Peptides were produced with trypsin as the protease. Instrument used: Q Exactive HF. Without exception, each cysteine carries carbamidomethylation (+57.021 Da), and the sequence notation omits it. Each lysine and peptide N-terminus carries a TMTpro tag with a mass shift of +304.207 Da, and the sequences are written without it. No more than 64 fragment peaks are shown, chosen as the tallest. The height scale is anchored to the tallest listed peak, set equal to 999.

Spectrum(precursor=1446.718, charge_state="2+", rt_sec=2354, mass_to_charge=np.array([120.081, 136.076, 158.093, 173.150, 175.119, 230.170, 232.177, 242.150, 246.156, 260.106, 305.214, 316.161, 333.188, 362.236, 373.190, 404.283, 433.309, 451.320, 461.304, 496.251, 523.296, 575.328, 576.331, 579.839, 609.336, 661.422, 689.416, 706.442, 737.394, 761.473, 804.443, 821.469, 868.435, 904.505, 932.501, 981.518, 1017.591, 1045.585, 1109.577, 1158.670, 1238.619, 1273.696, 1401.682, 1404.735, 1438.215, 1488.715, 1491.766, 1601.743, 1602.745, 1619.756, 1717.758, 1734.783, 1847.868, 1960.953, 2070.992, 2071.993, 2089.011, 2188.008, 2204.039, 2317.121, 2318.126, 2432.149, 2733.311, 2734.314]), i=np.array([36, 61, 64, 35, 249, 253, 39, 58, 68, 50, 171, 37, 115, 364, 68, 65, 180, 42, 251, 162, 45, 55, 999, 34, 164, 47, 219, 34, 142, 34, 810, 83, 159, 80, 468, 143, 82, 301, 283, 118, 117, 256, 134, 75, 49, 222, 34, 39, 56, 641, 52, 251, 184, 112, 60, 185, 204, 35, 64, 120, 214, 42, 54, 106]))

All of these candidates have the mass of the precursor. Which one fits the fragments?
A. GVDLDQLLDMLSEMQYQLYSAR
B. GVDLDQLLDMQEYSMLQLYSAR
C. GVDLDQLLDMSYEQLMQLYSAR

Choose C, GVDLDQLLDMSYEQLMQLYSAR.

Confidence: 0.99
Fragment ions: Y immonium (136.08), y1-NH3+ (158.09), y1+ (175.12), internal QL (242.15), y2+ (246.16), internal MQ (260.11), whole tag (305.21), y3-NH3+ (316.16), y3+ (333.19), b1+ (362.24), internal QLM (373.19), a2+ (433.31), b2+ (461.30), y4+ (496.25), b3+ (576.33), y5+ (609.34), a4+ (661.42), b4+ (689.42), y6+ (737.39), b5+ (804.44), y7+ (868.44), a6+ (904.51), b6+ (932.50), y8+ (981.52), a7+ (1017.59), b7+ (1045.59), y9+ (1109.58), b8+ (1158.67), y10+ (1238.62), b9+ (1273.70), y11+ (1401.68), b10+ (1404.74), parent-NH3++ (1438.22), y12+ (1488.72), b11+ (1491.77), y13-H2O+ (1601.74), y13-H2O+ isotope (1602.75), y13+ (1619.76), y14-NH3+ (1717.76), y14+ (1734.78), y15+ (1847.87), y16+ (1960.95), y17-H2O+ (2070.99), y17-NH3+ (2071.99), y17+ (2089.01), y18+ (2204.04), y19+ (2317.12), y19+ isotope (2318.13), y20+ (2432.15)